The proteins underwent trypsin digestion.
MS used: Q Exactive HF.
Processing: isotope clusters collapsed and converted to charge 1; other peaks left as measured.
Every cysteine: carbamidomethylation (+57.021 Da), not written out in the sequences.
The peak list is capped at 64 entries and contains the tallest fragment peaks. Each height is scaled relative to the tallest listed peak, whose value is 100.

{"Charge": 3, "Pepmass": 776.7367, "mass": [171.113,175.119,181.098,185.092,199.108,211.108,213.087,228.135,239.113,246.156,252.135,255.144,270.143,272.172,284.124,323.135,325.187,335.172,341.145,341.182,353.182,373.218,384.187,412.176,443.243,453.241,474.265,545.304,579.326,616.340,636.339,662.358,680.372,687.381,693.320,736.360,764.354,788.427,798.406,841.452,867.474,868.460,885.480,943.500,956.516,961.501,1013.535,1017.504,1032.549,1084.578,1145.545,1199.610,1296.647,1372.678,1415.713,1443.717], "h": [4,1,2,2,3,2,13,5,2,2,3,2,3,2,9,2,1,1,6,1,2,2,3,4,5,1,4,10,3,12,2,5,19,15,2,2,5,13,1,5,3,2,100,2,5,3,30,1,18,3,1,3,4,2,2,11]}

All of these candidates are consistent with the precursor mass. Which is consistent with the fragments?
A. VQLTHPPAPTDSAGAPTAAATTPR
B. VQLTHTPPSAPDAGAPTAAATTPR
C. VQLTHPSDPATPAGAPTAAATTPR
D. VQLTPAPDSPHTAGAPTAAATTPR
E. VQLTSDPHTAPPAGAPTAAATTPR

Selected: B, VQLTHTPPSAPDAGAPTAAATTPR. The b and y ions that match come to 17 for A, 22 for B, 17 for C, 16 for D and 16 for E.

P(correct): 0.99
Peaks accounted for:
mz,ion
885.480,y9
1013.535,y11
680.372,b6
1032.549,b10
687.381,y7
788.427,y8
213.087,int(PD)
616.340,y6
1443.717,b15
545.304,y5
284.124,int(APD)
341.145,int(PDAG)
228.135,b2
443.243,y9^2
956.516,y10
662.358,b6-18
474.265,y4
1296.647,y14
171.113,int(TP-28)
199.108,int(TP)
1084.578,y12
867.474,y9-18
270.143,int(APT)
1199.610,y13
961.501,b9
579.326,b5
252.135,int(APT-18)
255.144,y2-17
272.172,y2
185.092,int(PS)
181.098,int(TP-18)
1372.678,b14
353.182,int(PPSA)
239.113,int(TH)
373.218,y3
868.460,y9-17
943.500,b9-18
211.108,b2-17
175.119,y1
341.182,int(APTA)